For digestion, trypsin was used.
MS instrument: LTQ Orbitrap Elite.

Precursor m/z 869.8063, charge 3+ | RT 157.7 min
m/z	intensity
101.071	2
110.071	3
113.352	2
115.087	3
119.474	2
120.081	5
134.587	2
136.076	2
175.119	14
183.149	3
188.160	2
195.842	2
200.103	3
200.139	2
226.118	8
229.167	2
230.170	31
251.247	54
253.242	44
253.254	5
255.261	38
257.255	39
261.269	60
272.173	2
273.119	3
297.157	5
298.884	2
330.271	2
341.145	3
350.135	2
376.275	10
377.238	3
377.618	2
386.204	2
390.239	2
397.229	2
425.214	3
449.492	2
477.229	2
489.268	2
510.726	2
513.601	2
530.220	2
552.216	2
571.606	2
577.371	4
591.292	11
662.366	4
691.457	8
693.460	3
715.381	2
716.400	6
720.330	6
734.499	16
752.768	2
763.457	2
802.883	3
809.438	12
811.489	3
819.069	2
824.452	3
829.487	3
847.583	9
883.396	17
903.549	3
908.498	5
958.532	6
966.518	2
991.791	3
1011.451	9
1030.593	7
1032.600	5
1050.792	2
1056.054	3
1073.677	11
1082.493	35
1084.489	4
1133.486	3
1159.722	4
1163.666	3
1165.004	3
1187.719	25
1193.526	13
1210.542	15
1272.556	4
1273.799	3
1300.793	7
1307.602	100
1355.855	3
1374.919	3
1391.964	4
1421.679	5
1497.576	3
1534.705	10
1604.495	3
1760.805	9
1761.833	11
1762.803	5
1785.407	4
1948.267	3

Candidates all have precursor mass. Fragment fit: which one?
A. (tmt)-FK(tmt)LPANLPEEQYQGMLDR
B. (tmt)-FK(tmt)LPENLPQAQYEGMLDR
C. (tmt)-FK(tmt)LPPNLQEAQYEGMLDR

Option B: (tmt)-FK(tmt)LPENLPQAQYEGMLDR.

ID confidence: very strong
Peaks accounted for:
immonium Q	101.071
immonium F	120.081
immonium Y	136.076
y1	175.119
cleaved tag	230.170
y2-NH3	273.119
int. PQA	297.157
int. PEN	341.145
int. YEG	350.135
b1	377.238
y3-NH3	386.204
int. PQAQ	425.214
y5	591.292
y6	720.330
b2	734.499
b9 2+	763.457
b3	847.583
y7	883.396
y8	1011.451
b5	1073.677
y9	1082.493
a6	1159.722
b6	1187.719
y10-NH3	1193.526
y10	1210.542
b7	1300.793
y11	1307.602
y13	1534.705
y15	1760.805
Probably co-isolated: (tmt)-GMALNLERDNVGVVVFGNDK(tmt), 3+, precursor 869.14. Ions: y1 376.275, b3 489.268, y4 662.366, y5 809.438, y6 908.498, y9 1163.666